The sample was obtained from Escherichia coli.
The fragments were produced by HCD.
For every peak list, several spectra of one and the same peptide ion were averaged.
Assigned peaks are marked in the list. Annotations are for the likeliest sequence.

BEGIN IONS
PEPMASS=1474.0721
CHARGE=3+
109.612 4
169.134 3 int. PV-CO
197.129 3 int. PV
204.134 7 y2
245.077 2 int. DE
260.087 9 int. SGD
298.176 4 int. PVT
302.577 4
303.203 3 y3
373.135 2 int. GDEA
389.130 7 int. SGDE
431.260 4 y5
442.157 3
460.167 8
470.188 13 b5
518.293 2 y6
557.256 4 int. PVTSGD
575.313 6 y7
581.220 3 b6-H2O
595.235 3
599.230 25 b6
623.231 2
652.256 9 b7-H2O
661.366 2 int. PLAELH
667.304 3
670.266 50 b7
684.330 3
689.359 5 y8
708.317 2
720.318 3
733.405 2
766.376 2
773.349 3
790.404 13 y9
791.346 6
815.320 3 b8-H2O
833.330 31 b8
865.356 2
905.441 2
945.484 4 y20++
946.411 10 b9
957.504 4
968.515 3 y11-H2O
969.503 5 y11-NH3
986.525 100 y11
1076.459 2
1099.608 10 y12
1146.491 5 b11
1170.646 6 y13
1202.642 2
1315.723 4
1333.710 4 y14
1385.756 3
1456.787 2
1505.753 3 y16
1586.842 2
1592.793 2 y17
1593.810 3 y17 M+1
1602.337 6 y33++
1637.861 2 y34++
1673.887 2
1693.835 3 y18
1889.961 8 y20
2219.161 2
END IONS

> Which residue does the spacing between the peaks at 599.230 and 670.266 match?
The observed gap, 71.036, agrees with the residue mass of alanine (A), 71.037.

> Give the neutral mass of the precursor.
Subtract 1.00728 from the m/z and multiply the result by 3: 4419.194 Da.

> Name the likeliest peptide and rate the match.
* Q(pyro)VSGDEAYLEAAPLAELHAPAGMILPVTSGDYAIPVTNGSGAVGK | 0.99

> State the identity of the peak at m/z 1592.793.
m/z: 1592.793 | Ion: y17 | Description: the last 17 residues (SGDYAIPVTNGSGAVGK), charge 1+

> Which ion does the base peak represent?
It is y11 at m/z 986.525: the last 11 residues (PVTNGSGAVGK), charge 1+.

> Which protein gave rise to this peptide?
Outer membrane protein assembly factor BamC (bamC, P0A903), residues 34 to 78.